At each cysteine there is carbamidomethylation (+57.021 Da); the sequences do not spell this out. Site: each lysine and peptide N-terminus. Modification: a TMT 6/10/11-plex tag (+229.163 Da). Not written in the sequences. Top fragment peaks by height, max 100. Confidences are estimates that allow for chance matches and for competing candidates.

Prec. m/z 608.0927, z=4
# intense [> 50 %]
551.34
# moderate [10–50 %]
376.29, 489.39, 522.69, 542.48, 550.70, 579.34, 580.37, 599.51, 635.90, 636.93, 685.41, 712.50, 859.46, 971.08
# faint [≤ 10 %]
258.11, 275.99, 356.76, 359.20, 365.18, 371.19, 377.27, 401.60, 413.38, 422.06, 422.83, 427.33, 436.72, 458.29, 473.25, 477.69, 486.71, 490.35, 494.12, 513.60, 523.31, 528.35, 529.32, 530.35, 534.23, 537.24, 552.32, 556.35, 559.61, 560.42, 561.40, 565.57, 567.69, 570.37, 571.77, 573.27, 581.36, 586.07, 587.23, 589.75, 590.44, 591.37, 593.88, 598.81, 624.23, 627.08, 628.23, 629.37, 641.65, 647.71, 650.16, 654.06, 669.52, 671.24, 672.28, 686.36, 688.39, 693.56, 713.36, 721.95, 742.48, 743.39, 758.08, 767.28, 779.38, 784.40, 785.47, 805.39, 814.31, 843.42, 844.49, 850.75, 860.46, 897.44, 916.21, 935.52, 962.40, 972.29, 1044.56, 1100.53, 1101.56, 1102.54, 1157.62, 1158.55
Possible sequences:
  ALNALCDGLIDELNQALK [99%]
Calculated monoisotopic mass: 2428.3401 Da | Share of listed intensity explained: 45% | Bond coverage: 11 of 17 | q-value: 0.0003 | Source protein: Enoyl-CoA hydratase, mitochondrial (ECHS1, P30084) | Position in protein: 57-74
Labelled peaks: 376.29 y1, 489.39 y2, 560.42 y3, 458.29 y6^2, 636.93 y9^2, 721.95 y11^2, 779.38 y12^2, 859.46 y13^2, 528.35 b3, 599.51 b4, 712.50 b5, 579.34 b9^2, 635.90 b10^2, 758.08 b12^2, 935.52 b15^2, 971.08 b16^2, 542.48 y3-18, 844.49 a6, 522.69 y7^2 or b8^2, 1044.56 b8 or y7, 377.27 y1 M+1, 490.35 y2 M+1, 561.40 y3 M+1, 713.36 b5 M+1

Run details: organism=Homo sapiens. Recorded for this sample: fraction: 18. Proteins were digested with trypsin. Spectra from Orbitrap Fusion Lumos, fragmentation method CID. The fragment scans are low resolution (about ±0.5 m/z).